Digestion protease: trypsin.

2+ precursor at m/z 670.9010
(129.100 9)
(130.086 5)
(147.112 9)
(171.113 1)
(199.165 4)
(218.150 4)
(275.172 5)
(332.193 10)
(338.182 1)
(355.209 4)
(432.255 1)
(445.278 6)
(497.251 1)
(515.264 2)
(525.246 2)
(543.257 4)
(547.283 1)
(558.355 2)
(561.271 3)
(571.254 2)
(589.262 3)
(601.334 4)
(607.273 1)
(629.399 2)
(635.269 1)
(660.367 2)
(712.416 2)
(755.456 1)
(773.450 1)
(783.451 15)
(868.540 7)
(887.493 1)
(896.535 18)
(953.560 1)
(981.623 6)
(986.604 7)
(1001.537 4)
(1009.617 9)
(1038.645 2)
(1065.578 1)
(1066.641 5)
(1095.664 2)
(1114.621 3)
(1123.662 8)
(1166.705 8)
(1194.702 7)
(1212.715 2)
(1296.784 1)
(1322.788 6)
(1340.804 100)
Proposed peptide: PTRPFLAILGGAK, 90%
Modified residues: none | Calculated monoisotopic mass: 1339.7976 Da | Matched intensity: 79% | Bond coverage: 8 of 12 | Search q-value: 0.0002 | Order not fixed by the main ion series: P1-R3, P4-L6
Matched peaks:
m/z 130.086: y1-NH3
m/z 147.112: y1
m/z 171.113: a2
m/z 218.150: y2
m/z 275.172: y3
m/z 332.193: y4
m/z 338.182: b3-NH3
m/z 355.209: b3
m/z 445.278: y5
m/z 629.399: y7
m/z 712.416: b6
m/z 755.456: a7
m/z 783.451: b7
m/z 868.540: a8
m/z 896.535: b8
m/z 981.623: a9
m/z 986.604: y10
m/z 1009.617: b9
m/z 1038.645: a10
m/z 1066.641: b10
m/z 1095.664: a11
m/z 1123.662: b11
m/z 1166.705: a12
m/z 1194.702: b12
m/z 1340.804: precursor